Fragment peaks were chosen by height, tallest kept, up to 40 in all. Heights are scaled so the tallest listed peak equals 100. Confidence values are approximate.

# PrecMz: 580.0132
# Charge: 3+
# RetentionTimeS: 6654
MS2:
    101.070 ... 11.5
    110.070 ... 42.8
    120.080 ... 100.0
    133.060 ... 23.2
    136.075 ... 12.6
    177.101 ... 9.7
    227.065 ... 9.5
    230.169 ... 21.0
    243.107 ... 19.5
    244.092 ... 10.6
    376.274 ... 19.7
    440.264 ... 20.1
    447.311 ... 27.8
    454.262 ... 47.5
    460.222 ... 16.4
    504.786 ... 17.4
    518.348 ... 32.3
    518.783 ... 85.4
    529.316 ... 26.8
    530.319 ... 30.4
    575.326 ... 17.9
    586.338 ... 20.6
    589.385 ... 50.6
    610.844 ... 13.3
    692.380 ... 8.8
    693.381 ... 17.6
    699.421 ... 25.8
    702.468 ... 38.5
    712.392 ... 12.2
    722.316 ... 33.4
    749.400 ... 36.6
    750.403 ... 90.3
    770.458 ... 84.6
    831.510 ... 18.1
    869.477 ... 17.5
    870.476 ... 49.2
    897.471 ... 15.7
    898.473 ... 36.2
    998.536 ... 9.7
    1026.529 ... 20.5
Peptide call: (tmt)-VQELAHELAAAK(tmt) (prob. 0.99)
Modifications: a TMT 6/10/11-plex tag on the N-terminus and a TMT 6/10/11-plex tag on K12
Elemental formula: C72[13C]8H134N18[15N]2O22
Mass error: -0.7 ppm
Explained intensity: 48%
Protein match: Peroxisomal membrane protein PEX14 (PEX14, A0ABI8A219)
Taxon: Felis catus
Neutral mass: 1737.018 Da
Order taken from the database: V1-E3
Assigned peaks: [(101.07, "immonium Q"), (110.07, "immonium H"), (230.17, "whole tag"), (376.27, "y1"), (440.26, "b2-NH3"), (447.31, "y2"), (454.26, "b6++"), (518.35, "y3"), (518.78, "b7++"), (575.33, "b8++"), (586.34, "b3"), (589.39, "y4"), (610.84, "b9++"), (699.42, "b4"), (702.47, "y5"), (770.46, "b5"), (831.51, "y6")]

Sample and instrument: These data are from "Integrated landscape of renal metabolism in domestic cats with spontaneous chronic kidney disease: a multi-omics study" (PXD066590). The sample derives from Felis catus. Protease for the digest: trypsin. The instrument used was Orbitrap Fusion Lumos.